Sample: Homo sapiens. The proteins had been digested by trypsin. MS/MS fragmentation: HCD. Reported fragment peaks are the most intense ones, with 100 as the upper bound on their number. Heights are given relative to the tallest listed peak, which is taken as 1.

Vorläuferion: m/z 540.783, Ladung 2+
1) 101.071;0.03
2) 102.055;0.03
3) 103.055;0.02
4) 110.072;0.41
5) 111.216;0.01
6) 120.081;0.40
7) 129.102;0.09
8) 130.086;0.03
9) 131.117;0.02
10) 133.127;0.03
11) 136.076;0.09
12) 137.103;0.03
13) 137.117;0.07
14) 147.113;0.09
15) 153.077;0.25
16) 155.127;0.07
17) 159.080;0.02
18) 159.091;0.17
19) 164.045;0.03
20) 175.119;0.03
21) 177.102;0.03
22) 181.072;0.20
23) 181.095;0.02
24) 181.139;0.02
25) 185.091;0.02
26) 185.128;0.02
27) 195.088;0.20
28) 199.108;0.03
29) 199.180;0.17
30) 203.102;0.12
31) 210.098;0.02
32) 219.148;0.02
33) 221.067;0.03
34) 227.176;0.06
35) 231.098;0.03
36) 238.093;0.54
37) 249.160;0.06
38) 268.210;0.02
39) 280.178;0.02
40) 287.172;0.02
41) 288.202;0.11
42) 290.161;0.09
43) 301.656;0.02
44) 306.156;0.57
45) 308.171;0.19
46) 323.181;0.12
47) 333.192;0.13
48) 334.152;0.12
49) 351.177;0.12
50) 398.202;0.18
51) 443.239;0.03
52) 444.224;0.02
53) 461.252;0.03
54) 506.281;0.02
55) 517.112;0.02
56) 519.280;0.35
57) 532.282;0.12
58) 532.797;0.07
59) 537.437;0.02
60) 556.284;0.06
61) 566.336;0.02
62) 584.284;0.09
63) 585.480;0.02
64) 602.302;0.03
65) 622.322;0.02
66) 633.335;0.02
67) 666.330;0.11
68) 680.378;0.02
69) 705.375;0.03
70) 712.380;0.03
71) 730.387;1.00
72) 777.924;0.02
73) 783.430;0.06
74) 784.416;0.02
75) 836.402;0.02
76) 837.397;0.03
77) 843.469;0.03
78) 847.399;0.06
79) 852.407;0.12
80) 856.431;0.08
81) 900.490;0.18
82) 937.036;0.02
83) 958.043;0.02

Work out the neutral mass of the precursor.
Using (m/z − 1.00728) × 2, the mass is 1079.551 Da.

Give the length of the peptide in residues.
Residue count: 9.

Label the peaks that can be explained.
y1 +K 147.113 | y2 +W 333.192 | y3 +Q 461.252 | y4 +A 532.282 | y5 +T 633.335 | y6 +P 730.387 | y7 +I 843.469 | y8 +G 900.490 | b1 +[+43.0058]-H 181.072 | b2 +G 238.093 | b3 +I 351.177 | y1-H2O 129.102 | y1-NH3 130.086 | y3-H2O 443.239 | y3-NH3 444.224 | y6-H2O 712.380 | b6-H2O 602.302 | b6-H2O++ 301.656 | a1 153.077 | a2 210.098 | a3 323.181 | internal PT-H2O 181.095 | internal PT 199.108 | internal PTAQ 398.202 | internal PTAQW 584.284 | imm. Q 101.071 | imm. H 110.072 | imm. W 159.091

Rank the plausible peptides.
* [+43.0058]-HGIPTAQWK, probability 99%

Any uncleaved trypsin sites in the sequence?
No.

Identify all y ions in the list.
y1, y2, y3, y4, y5, y6, y7 and y8.